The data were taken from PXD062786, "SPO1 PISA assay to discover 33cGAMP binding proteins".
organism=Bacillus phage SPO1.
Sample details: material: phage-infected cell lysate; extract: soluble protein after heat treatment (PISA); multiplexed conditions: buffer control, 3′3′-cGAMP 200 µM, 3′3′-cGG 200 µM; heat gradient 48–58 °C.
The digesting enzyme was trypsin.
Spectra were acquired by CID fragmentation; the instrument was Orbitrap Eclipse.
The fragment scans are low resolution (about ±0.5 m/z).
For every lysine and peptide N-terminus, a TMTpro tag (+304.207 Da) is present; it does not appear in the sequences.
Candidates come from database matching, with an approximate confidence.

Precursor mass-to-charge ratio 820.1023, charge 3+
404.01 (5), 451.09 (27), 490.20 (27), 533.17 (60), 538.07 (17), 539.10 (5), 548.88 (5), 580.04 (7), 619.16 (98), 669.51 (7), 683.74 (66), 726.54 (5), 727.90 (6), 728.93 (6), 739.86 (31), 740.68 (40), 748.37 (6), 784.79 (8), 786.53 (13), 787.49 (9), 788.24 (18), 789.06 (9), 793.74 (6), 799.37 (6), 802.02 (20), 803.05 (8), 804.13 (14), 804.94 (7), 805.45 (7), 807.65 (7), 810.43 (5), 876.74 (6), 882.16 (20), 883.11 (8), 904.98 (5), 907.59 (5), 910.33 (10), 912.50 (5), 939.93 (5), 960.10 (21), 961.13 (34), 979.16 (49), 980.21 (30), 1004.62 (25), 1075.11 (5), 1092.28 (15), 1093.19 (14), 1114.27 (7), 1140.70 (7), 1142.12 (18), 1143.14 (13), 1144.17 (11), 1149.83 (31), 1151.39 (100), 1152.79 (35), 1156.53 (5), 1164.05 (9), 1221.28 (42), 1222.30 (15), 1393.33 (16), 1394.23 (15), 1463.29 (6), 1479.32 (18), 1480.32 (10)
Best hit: VFNREDGDELPPGVNQLVR
Match confidence: 98%
Calculated mass: 2457.2937 Da
Mass error: -3.5 ppm
Bond coverage: 7 of 18
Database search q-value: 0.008
Annotation: {"619.16": "b8++", "683.74": "b9++", "533.17": "b6++", "979.16": "y9+", "1221.28": "y11+", "740.68": "b10++", "980.21": "y9+ isotope", "490.20": "y9++", "882.16": "y8+", "1142.12": "b18++", "1479.32": "b10+", "1393.33": "y13+", "1092.28": "y10+", "1222.30": "y11+ isotope", "1394.23": "y13+ isotope", "804.13": "b4-NH3+", "1480.32": "b10+ isotope", "883.11": "y8+ isotope", "804.94": "b4-NH3+ isotope", "404.01": "b1+"}